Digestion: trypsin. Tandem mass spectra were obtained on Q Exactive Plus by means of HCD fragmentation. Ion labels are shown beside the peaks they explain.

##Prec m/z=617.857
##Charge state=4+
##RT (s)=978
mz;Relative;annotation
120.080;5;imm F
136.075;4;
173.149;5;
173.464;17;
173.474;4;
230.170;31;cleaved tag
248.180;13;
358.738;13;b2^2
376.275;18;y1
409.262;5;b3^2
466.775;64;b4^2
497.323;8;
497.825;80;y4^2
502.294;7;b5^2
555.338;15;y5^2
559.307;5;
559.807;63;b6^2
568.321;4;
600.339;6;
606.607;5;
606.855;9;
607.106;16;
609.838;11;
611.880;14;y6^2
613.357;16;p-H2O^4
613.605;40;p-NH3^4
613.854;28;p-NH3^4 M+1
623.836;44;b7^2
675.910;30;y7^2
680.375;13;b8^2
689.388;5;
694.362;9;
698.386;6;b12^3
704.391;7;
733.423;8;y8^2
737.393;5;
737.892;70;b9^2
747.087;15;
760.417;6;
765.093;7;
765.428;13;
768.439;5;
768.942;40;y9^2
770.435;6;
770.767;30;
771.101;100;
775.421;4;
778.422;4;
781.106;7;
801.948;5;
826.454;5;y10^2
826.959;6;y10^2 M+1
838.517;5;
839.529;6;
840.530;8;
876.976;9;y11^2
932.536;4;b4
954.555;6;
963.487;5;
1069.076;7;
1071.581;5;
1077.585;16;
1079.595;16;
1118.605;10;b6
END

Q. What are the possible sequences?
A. [TMT6plex]-K[TMT6plex]ETDADQIDFNK[TMT6plex]K[TMT6plex] (99%)

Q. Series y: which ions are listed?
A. y1, y4, y5, y6, y7, y8, y9, y10 and y11.

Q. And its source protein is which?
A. Protein phosphatase PP2A regulatory subunit B (CTHT_0010180, G0S0I9, Chaetomium thermophilum), residues 438 to 450.

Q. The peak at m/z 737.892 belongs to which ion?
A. The peak at m/z 737.892 comes from b9^2, that is, the first 9 residues (KETDADQID), charge 2+.